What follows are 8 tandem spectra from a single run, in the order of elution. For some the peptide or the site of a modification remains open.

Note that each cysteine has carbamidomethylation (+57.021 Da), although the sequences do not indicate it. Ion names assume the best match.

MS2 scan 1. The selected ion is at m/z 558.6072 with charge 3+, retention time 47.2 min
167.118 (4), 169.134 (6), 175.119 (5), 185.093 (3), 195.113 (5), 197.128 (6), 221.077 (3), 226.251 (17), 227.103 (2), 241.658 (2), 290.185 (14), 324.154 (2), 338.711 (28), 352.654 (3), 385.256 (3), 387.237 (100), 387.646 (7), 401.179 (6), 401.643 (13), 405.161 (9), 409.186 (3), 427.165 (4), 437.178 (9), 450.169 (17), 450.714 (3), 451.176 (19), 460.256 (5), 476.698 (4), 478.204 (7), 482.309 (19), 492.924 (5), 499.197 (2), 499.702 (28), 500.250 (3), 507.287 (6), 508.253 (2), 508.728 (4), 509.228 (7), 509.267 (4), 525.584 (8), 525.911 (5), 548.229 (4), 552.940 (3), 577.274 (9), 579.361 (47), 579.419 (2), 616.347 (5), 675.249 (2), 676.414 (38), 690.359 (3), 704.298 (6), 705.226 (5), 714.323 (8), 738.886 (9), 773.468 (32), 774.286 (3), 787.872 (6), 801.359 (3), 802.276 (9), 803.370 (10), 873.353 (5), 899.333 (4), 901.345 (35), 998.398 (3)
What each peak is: y1 175.119, y3 385.256, y4 482.309, y4^2 241.658, y5 579.361, y5^2 290.185, y6 676.414, y6^2 338.711, y7 773.468, y7^2 387.237, y14^2 787.872, y14^3 525.584, b2 197.128, b5 508.253, b6 675.249, b8 901.345, b8^2 451.176, b9 998.398, b9^2 499.702, b10^2 548.229, y13-H3PO4^2 690.359, y14-H3PO4^2 738.886, b6-H3PO4 577.274, b8-H3PO4 803.370, b9-H3PO4^2 450.714, a2 169.134, a8 873.353, int PP-CO 167.118, int PS 185.093, int PP 195.113, int PE 227.103, int PEP 324.154, int PSSH 409.186
Proposed peptide: VPSSHS[+79.9663]PEPPPPPIR (probable, 90%) / VPSS[+79.9663]HSPEPPPPPIR (unlikely, 5%)
The site of the modification is ambiguous.
Formula: C72H113N20O24P | Intensity explained: 71%

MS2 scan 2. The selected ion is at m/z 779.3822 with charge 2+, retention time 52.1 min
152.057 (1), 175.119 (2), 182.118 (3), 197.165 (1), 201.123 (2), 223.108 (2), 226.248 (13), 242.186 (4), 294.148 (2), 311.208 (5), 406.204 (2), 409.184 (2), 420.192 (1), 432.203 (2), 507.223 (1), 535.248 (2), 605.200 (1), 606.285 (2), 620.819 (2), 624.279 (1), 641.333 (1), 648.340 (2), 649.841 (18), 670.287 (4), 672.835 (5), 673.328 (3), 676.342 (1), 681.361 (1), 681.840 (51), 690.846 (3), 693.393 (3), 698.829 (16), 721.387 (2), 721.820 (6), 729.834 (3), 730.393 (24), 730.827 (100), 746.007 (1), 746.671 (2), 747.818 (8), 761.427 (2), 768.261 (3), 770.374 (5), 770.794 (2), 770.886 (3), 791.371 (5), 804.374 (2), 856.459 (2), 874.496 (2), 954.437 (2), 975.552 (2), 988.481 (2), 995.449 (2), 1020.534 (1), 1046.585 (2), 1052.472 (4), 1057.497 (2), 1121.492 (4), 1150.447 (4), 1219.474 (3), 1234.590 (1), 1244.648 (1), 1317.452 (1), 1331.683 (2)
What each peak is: y1 175.119, y4 406.204, y5 535.248, y6 648.340, y7 761.427, y8 874.496, y9 975.552, y10 1046.585, y12-H3PO4 1244.648, y13-H3PO4 1331.683, precursor-H3PO4^2 730.393, precursor-H2O^2 770.374
Proposed peptide: KSES[+79.9663]ATLLIESSGR (likely, 65%) / KS[+79.9663]ESATLLIESSGR (unlikely, 20%)
The site of the modification is ambiguous.

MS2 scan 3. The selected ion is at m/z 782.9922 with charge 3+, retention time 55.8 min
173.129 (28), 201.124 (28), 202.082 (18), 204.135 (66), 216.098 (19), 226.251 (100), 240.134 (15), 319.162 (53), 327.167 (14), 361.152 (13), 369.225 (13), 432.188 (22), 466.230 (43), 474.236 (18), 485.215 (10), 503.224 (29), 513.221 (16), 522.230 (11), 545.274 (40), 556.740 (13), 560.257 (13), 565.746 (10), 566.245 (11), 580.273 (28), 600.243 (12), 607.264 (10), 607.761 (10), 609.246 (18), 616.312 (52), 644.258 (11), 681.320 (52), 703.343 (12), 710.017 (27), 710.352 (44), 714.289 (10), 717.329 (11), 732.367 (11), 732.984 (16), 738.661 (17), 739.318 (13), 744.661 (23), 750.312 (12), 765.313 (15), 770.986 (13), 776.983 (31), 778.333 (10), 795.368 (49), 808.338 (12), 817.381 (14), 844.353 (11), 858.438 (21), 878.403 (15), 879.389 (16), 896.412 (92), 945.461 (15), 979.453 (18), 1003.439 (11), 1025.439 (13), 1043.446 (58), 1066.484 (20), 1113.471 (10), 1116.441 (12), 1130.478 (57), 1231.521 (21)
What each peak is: y2 204.135, y3 319.162, y4 466.230, y5 580.273, y6 681.320, y7 795.368, y8 896.412, y9 1043.446, y9^2 522.230, y10 1130.478, y10^2 565.746, y11 1231.521, b2 201.124, b7 714.289, b11 1116.441, y7-NH3 778.333, y8-H2O 878.403, y8-NH3 879.389, y9-CH4SO 979.453, y9-H2O 1025.439, y9-H2O^2 513.221, y10-CH4SO 1066.484, y10-H2O^2 556.740, y11-H2O^2 607.264, y11-NH3^2 607.761, y14-NH3^2 765.313, y15-H2O^2 808.338, y16-NH3^2 844.353, b3-H2O 240.134, b4-H3PO4 327.167, b5-H3PO4 474.236, b6-H3PO4 545.274, b7-H3PO4 616.312, b8-H3PO4 703.343, b9-H3PO4 817.381, a2 173.129, precursor-H2O^3 776.983, int SN 202.082, int NT 216.098, y10^2 iso1 566.245
Proposed peptide: ISGS[+79.9663]FAASNSNTSM[+15.9949]TNTNFDGK (probable, 85%) / IS[+79.9663]GSFAASNSNTSM[+15.9949]TNTNFDGK (unlikely, 10%)
The site of the modification is ambiguous.
Formula: C92H144N27O41PS | Intensity explained: 68%

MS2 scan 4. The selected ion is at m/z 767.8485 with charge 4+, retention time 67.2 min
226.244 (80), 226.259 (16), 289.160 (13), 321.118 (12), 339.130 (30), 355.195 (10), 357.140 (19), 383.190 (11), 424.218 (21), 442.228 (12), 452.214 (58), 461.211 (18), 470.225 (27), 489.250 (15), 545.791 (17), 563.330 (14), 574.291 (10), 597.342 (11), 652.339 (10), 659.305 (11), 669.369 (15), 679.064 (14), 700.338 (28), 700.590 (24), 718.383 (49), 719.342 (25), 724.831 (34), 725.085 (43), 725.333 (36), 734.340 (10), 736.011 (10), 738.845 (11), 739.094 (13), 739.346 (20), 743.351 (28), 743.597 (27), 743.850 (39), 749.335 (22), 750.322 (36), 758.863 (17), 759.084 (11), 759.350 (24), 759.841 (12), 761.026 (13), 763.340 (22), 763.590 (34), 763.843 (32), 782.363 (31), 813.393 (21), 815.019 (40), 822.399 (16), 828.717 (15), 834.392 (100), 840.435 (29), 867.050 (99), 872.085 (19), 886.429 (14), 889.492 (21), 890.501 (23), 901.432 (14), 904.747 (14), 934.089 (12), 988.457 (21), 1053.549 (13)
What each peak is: y5 597.342, y8 840.435, y9^2 489.250, y10^2 545.791, y15^2 822.399, y17^2 886.429, y19^2 988.457, y19^3 659.305, y23^3 759.350, y24^3 815.019, y26^3 867.050, y27^3 904.747, y29^4 724.831, b4 357.140, b5 470.225, y15-H2O^2 813.393, b4-H2O 339.130, b5-H2O 452.214, a5 442.228, precursor-H3PO4^4 743.351, precursor-H2O^4 763.340, precursor-NH3^4 763.590, int GPSL 355.195, y29^4 iso1 725.085, y29^4 iso2 725.333, precursor-H3PO4^4 iso1 743.597, precursor-H3PO4^4 iso2 743.850, precursor-NH3^4 iso1 763.843
Proposed peptide: DGPSLGVS[+79.9663]GGSVGM[+15.9949]GASHEAEIHGADVSVHR (possible, 60%) / DGPSLGVSGGS[+79.9663]VGM[+15.9949]GASHEAEIHGADVSVHR (unlikely, 30%)
The site of the modification is ambiguous.

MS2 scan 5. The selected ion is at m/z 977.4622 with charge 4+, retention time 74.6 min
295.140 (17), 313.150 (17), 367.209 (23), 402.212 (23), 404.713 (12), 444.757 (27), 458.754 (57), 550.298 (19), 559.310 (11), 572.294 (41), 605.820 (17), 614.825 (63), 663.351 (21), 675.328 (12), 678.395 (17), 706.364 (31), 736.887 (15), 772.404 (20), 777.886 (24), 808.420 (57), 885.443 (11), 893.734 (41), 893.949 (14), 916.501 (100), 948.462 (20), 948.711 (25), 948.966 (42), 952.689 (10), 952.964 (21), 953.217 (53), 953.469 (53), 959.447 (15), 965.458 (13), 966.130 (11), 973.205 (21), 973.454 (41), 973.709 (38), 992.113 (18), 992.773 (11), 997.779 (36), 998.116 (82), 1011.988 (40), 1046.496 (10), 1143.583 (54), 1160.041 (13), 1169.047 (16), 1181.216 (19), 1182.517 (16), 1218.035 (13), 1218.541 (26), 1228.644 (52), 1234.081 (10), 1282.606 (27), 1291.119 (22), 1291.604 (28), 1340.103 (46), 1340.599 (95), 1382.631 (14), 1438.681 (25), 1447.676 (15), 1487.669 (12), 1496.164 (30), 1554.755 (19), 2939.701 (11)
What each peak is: y8 808.420, y8^2 404.713, y11 1143.583, y11^2 572.294, y15 1554.755, y15^2 777.886, y19^2 1011.988, y22^2 1182.517, y23^2 1218.035, y25^2 1340.103, y25^3 893.734, y28^2 1496.164, y28^3 997.779, b3 367.209, b6 706.364, b7^2 402.212, b8 916.501, b8^2 458.754, b11 1228.644, b11^2 614.825, b12^2 663.351, b13^2 736.887, b14^2 772.404, b25^2 1382.631, y20-H3PO4^2 1046.496, y23-H3PO4^2 1169.047, y25-H3PO4^2 1291.119, y28-NH3^2 1487.669, b11-H2O^2 605.820, b17-H3PO4^2 893.949, precursor-H3PO4^4 952.964, precursor-NH3^4 973.205, int PSQ-H2O 295.140, int PSQ 313.150, int PNQPI 550.298, precursor-H3PO4^4 iso1 953.217, precursor-H3PO4^4 iso2 953.469, precursor-NH3^4 iso1 973.454, precursor-NH3^4 iso2 973.709, y28^3 iso1 998.116, y23^2 iso1 1218.541, y25^2 iso1 1340.599
Proposed peptide: THKPNQPIPSQPFASSS[+79.9663]PSFHPQADPTHPFASSTAK (probable, 85%) / another sequence or form (unlikely, 15%)
Formula: C171H253N48O56P | Intensity explained: 78%

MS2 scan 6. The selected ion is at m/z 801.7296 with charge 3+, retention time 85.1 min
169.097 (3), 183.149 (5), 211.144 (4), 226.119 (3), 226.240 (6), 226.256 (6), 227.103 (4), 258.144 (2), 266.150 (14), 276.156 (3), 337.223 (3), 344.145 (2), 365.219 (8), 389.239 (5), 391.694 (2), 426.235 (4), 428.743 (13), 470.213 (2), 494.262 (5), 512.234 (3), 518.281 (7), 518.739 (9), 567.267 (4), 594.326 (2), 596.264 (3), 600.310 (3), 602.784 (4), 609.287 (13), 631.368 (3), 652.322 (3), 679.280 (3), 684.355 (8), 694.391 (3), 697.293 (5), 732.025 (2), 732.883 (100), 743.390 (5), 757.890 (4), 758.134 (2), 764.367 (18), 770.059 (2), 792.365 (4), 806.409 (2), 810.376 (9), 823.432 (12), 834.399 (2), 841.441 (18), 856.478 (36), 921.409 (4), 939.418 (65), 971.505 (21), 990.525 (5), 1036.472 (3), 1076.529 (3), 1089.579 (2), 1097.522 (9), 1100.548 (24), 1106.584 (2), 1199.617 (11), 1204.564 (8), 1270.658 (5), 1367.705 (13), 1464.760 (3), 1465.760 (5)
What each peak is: y2 276.156, y3 389.239, y4 518.281, y5 631.368, y7 856.478, y7^2 428.743, y8 971.505, y9 1100.548, y10 1199.617, y10^2 600.310, y11 1270.658, y12 1367.705, y12^2 684.355, y13 1464.760, y13^2 732.883, b6 697.293, b7 810.376, b8 939.418, b8^2 470.213, b9 1036.472, b9^2 518.739, b10^2 567.267, b11 1204.564, b11^2 602.784, b12^2 652.322, y2-H2O 258.144, b2-NH3 211.144, b6-H2O 679.280, b7-H2O 792.365, b8-H3PO4 841.441, b8-H2O 921.409, b11-H3PO4 1106.584, int PA 169.097, int PQ 226.119, int EP 227.103, int PPA 266.150, int VED 344.145, int PPAV 365.219, int PPAVE 494.262, int PAVED 512.234, int PPAVED 609.287, y13 iso1 1465.760
Proposed peptide: KVSS[+79.9663]QSIEPPAVEDPQIELEK (possible, 55%) / KVS[+79.9663]SQSIEPPAVEDPQIELEK (possible, 40%)
The site of the modification is ambiguous.

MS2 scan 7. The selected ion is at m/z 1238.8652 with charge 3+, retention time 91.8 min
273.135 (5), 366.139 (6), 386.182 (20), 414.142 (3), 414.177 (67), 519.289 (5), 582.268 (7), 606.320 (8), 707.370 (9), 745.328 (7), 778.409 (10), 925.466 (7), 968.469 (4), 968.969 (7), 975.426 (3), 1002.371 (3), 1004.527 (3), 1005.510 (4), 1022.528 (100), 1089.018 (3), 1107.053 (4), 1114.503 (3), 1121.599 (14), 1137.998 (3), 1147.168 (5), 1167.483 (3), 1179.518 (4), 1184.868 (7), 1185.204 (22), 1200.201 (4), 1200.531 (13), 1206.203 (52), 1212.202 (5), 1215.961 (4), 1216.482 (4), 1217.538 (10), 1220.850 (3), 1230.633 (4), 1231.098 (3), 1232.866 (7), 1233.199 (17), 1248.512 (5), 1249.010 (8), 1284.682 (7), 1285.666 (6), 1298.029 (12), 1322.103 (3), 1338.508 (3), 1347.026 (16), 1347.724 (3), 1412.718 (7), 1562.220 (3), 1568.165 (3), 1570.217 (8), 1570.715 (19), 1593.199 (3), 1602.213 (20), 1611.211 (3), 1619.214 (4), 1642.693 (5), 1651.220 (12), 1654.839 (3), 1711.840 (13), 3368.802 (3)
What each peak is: y5 519.289, y6 606.320, y7 707.370, y8 778.409, y9 925.466, y10 1022.528, y11 1121.599, y13 1412.718, y16 1654.839, y17 1711.840, y19^2 968.469, y32^2 1651.220, b3 414.177, b5 582.268, b6 745.328, b8 975.426, b18^2 1002.371, b23^2 1215.961, b25^2 1347.026, y10-H2O 1004.527, y10-NH3 1005.510, y23-NH3^2 1089.018, y32-H3PO4^2 1602.213, y32-CH4SO^2 1619.214, y32-NH3^2 1642.693, b24-H3PO4^2 1248.512, b25-H3PO4^2 1298.029, b25-NH3^2 1338.508, a3 386.182, precursor-H3PO4^3 1206.203, precursor-H2O^3 1232.866, precursor-NH3^3 1233.199, y19^2 iso1 968.969, b24-H3PO4^2 iso1 1249.010
Proposed peptide: [+42.0106]-AYHPAYTETMS[+79.9663]M[+15.9949]GGGSSHGGGQQYVPFATSSGSLR (unlikely, 30%) / [+42.0106]-AYHPAYTETM[+15.9949]SMGGGS[+79.9663]SHGGGQQYVPFATSSGSLR (unlikely, 25%) / [+42.0106]-AYHPAYTETMSM[+15.9949]GGGS[+79.9663]SHGGGQQYVPFATSSGSLR (unlikely, 20%) / [+42.0106]-AYHPAYTET[+79.9663]MSM[+15.9949]GGGSSHGGGQQYVPFATSSGSLR (unlikely, 15%)
The site of the modification is ambiguous.

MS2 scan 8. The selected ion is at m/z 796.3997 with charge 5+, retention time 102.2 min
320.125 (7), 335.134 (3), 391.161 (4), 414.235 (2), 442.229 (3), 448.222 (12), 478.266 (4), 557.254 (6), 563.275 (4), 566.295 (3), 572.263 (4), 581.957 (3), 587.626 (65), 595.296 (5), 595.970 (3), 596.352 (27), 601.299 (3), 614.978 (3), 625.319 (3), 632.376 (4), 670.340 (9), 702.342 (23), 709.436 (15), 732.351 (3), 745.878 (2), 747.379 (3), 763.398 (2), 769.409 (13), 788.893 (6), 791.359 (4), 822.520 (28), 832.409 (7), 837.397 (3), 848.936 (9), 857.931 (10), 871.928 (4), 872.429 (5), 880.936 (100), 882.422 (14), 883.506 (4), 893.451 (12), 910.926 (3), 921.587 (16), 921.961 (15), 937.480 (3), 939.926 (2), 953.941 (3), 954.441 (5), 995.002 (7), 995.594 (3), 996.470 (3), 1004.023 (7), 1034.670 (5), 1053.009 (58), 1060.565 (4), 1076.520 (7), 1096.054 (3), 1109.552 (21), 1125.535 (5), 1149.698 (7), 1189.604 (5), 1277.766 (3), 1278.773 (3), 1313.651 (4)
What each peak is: y4 448.222, y5 595.296, y6 732.351, y10 1076.520, y11 1189.604, y15^2 788.893, y16^2 832.409, y17^2 880.936, y17^3 587.626, y18^2 937.480, y18^3 625.319, b5 632.376, b15^2 857.931, b16^2 893.451, b16^3 595.970, b17^2 921.961, b17^3 614.978, b19^2 1053.009, b19^3 702.342, b20^2 1109.552, y17-CH4SO^2 848.936, y17-H2O^2 871.928, y17-NH3^2 872.429, b19-H3PO4^2 1004.023, b20-H3PO4^2 1060.565, int GFD 320.125, int AGFD 391.161, int SNVL 414.235, int EKPS 442.229, int PLAGFD 601.299
Proposed peptide: VKFEKPSSPIHSS[+79.9663]PLAGFDIPSSSNVLGSSIHFPM[+15.9949]GK (possible, 40%) / VKFEKPSS[+79.9663]PIHSSPLAGFDIPSSSNVLGSSIHFPM[+15.9949]GK (unlikely, 30%) / VKFEKPSSPIHS[+79.9663]SPLAGFDIPSSSNVLGSSIHFPM[+15.9949]GK (unlikely, 10%) / VKFEKPS[+79.9663]SPIHSSPLAGFDIPSSSNVLGSSIHFPM[+15.9949]GK (unlikely, 10%)
The site of the modification is ambiguous.

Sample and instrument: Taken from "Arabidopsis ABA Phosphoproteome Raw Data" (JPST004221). Species of origin: Arabidopsis thaliana. The sample: strain: Col-0; genotype: wild type; material: shoot; treatment: abscisic acid (ABA); dose: 50 µM; time: 90 min; extract: phosphopeptide enrichment (HAMMOC). Protease used: trypsin. Spectra were recorded on Q Exactive using HCD fragmentation.